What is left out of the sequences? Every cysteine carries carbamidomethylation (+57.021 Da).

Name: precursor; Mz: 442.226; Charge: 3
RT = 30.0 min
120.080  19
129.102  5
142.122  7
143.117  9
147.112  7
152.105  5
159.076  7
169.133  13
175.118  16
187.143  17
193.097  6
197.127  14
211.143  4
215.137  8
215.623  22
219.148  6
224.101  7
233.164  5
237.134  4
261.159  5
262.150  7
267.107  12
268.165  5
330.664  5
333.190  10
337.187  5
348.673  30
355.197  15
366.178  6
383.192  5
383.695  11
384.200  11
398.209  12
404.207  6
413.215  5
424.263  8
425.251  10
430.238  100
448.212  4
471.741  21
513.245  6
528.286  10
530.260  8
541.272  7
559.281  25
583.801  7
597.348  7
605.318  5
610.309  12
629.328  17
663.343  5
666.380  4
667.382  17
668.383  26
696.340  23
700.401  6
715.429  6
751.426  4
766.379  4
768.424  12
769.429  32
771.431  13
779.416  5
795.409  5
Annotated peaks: y1 (175.12), y2 (262.15), y3 (333.19), y4 (430.24), y4^2 (215.62), y5 (559.28), y6 (696.34), y6^2 (348.67), y7 (795.41), y7^2 (398.21), y8^2 (471.74), y9^2 (528.29), y11^2 (605.32), b4 (383.19), b5 (530.26), b6 (629.33), b7 (766.38), b7^2 (383.70), b8^2 (448.21), y4-NH3 (413.22), y5-H2O (541.27), a2 (159.08), a4 (355.20), internal T[-18.0106]L-CO (169.13), internal T[-18.0106]L (197.13), internal LF-CO (233.16), internal VH (237.13), internal LF (261.16), internal HE (267.11), internal AT[-18.0106]L (268.17), internal VHE (366.18), internal FVH (384.20), internal FVHE (513.25), immonium F (120.08)
Hits:
* DAT[-18.0106]LFVHEPASR	75%
* D[-18.0106]ATLFVHEPASR	10%
Protein: Coronin-7 (pod-1, K8ESK9); Protein positions: 786-797; Precursor neutral mass: 1323.656 Da

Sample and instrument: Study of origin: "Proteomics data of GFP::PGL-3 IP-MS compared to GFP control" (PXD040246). The sample comes from Caenorhabditis elegans. Experimental condition: material: embryos; treatment: heat stress (26 °C); extract: GFP-Trap immunoprecipitation. The digesting enzyme was trypsin. Precursors were fragmented using HCD; instrument: Orbitrap Exploris 480.